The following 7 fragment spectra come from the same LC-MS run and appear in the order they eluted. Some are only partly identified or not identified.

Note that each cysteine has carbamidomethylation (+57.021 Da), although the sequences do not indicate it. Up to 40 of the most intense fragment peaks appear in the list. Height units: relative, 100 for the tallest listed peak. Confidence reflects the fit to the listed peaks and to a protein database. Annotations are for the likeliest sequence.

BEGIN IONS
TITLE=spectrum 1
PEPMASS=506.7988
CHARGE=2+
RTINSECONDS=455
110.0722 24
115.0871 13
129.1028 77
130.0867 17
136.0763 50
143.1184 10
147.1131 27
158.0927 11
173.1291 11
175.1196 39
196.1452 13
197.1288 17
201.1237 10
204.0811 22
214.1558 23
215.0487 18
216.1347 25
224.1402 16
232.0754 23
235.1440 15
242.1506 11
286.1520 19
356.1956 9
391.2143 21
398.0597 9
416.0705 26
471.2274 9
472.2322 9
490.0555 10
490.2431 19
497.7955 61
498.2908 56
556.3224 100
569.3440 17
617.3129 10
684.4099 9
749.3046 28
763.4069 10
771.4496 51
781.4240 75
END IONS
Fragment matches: 175.1196 [y1], 556.3224 [y5], 771.4496 [y7], 242.1506 [b2], 158.0927 [y1-NH3], 224.1402 [b2-H2O], 214.1558 [a2], 497.7955 [p-H2O(2+)], 498.2908 [p-NH3(2+)]
Sequence: QLSKPVANR
Assignment confidence: secure
Lower-ranked matches: none
PTMs: none; Molecular formula: C43H77N15O13; Theoretical neutral mass: 1011.5825 Da; Precursor error: +0.5 ppm; Explained intensity: 36%

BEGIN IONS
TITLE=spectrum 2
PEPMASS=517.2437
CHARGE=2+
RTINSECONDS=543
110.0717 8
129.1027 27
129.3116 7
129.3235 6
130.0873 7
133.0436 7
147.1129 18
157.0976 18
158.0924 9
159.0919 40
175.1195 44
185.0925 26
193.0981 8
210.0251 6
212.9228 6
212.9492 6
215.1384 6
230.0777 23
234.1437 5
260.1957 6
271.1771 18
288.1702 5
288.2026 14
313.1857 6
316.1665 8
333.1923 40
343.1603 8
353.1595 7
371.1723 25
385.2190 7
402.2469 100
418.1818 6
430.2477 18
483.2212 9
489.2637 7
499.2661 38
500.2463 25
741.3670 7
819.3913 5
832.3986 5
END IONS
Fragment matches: 147.1129 [y1], 260.1957 [y2], 832.3986 [y7], 129.1027 [y1-H2O], 130.0873 [y1-NH3]
Sequence: NSEQADELK
Assignment confidence: uncertain
Lower-ranked matches: NSVEDDNLK, outside chance

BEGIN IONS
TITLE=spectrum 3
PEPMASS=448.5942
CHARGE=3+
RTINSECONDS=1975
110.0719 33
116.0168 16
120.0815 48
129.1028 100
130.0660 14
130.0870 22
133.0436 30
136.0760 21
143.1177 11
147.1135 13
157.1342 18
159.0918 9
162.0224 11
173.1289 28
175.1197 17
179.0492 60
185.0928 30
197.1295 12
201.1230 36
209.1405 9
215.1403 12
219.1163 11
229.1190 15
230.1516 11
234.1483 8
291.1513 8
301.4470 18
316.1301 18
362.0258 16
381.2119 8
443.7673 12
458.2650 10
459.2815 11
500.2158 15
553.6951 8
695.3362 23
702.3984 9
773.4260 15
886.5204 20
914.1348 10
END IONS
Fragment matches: 147.1135 [y1], 234.1483 [y2], 381.2119 [y3], 702.3984 [y6], 773.4260 [y7], 886.5204 [y8], 443.7673 [y8(2+)], 230.1516 [b2], 458.2650 [b4], 129.1028 [y1-H2O], 130.0870 [y1-NH3], 110.0719 [H immonium], 120.0815 [F immonium]
Sequence: TKEVLAAHLFSK
Assignment confidence: secure
Lower-ranked matches: none
PTMs: none; Molecular formula: C62H102N16O17; Theoretical neutral mass: 1342.7609 Da; Precursor error: -0.1 ppm; Explained intensity: 39%

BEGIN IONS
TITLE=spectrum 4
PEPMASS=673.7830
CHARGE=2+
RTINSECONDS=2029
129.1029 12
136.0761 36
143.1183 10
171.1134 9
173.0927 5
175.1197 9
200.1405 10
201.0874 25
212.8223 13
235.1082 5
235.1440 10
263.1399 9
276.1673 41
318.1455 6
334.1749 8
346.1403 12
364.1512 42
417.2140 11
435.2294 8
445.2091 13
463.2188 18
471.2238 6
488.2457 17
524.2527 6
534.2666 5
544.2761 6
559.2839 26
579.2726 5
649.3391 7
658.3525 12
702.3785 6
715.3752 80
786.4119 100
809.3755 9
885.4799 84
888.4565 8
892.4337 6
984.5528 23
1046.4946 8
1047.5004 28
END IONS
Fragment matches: 175.1197 [y1], 649.3391 [y5], 809.3755 [y6]
Sequence: GADFM[Oxidation]CFQQAR
Assignment confidence: probable
Lower-ranked matches: none
PTMs: oxidation on M5; Molecular formula: C56H83N17O18S2; Theoretical neutral mass: 1345.5543 Da; Precursor error: -2.1 ppm; Explained intensity: 3%

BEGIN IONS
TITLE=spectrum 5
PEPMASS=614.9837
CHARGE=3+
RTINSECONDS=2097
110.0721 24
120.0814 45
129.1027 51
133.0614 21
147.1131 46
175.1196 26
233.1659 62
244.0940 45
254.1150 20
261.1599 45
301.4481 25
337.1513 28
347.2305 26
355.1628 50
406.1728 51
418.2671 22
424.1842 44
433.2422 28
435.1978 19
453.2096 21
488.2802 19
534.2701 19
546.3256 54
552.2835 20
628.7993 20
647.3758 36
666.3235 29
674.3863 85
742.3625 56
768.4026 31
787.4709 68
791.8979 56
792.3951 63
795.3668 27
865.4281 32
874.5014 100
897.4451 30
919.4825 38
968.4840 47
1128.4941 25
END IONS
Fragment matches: 175.1196 [y1], 1128.4941 [y9], 628.7993 [y10(2+)], 742.3625 [y13(2+)], 791.8979 [y14(2+)], 865.4281 [y15(2+)], 261.1599 [b2], 233.1659 [a2], 110.0721 [H immonium], 120.0814 [F immonium], 792.3951 [y14(2+) iso1]
Sequence: IFVGGIKDDTEENHLR
Assignment confidence: probable
Lower-ranked matches: none
PTMs: none; Molecular formula: C80H127N23O27; Theoretical neutral mass: 1841.9272 Da; Precursor error: +1.1 ppm; Explained intensity: 29%
Likely co-fragmented peptide: HDLSVNEEGSQTISAQK (3+), giving 147.1131 [y1], 433.2422 [y4], 453.2096 [b4], 546.3256 [y5], 647.3758 [y6], 666.3235 [b6], 795.3668 [b7], 919.4825 [y9]

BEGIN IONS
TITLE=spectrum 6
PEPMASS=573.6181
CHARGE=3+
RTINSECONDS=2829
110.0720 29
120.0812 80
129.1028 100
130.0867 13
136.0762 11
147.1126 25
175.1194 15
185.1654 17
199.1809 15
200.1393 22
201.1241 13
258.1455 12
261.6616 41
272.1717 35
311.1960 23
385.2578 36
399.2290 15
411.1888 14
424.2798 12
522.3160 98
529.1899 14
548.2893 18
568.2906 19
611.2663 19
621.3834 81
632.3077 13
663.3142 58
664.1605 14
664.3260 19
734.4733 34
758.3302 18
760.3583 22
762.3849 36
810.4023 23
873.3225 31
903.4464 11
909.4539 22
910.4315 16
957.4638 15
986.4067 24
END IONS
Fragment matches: 147.1126 [y1], 548.2893 [y4], 663.3142 [y5], 762.3849 [y6], 909.4539 [y7], 760.3583 [y13(2+)], 200.1393 [b2], 810.4023 [b8], 957.4638 [b9], 129.1028 [y1-H2O], 130.0867 [y1-NH3], 258.1455 [y2-NH3], 611.2663 [y10-NH3(2+)], 664.3260 [b7-NH3], 411.1888 [internal PPSE], 120.0812 [F immonium]
Sequence: AKPPSEAEFVDCLQK
Assignment confidence: probable
Lower-ranked matches: none
PTMs: only the fixed ones; Molecular formula: C75H119N19O25S; Theoretical neutral mass: 1717.8345 Da; Precursor error: -1.2 ppm; Explained intensity: 44%

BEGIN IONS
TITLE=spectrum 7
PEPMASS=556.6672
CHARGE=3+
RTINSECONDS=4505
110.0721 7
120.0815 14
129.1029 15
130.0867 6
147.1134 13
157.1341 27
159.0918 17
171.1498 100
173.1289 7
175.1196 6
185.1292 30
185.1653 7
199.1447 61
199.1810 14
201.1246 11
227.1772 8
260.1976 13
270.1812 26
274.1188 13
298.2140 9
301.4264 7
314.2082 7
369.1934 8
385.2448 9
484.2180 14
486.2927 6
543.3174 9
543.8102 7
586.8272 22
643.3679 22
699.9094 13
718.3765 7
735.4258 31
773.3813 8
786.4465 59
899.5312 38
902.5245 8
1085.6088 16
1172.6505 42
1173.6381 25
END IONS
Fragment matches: 147.1134 [y1], 260.1976 [y2], 486.2927 [y4], 786.4465 [y7], 899.5312 [y8], 1085.6088 [y9], 1172.6505 [y10], 586.8272 [y10(2+)], 643.3679 [y11(2+)], 699.9094 [y12(2+)], 735.4258 [y13(2+)], 199.1447 [b2], 270.1812 [b3], 129.1029 [y1-H2O], 130.0867 [y1-NH3], 171.1498 [a2], 157.1341 [internal AI-CO], 173.1289 [internal IS-CO], 185.1292 [internal AI], 199.1810 [internal II-CO], 201.1246 [internal IS], 227.1772 [internal II], 274.1188 [internal SW], 298.2140 [internal AII], 314.2082 [internal IIS], 385.2448 [internal AIIS], 159.0918 [W immonium]
Sequence: VVAIISWIGSRPELK
Assignment confidence: secure
Lower-ranked matches: none
PTMs: none; Molecular formula: C78H130N20O20; Theoretical neutral mass: 1666.9770 Da; Precursor error: +1.6 ppm; Explained intensity: 83%

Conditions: The biological source of the sample is Danio rerio. Label-free proteomics of the zebrafish gastrointestinal tract to identify proteins underlying sexual dimorphism in digestion, absorption and drug metabolism. The sample: material: gastrointestinal tract. The protease here was trypsin. Setup: Q Exactive HF, HCD.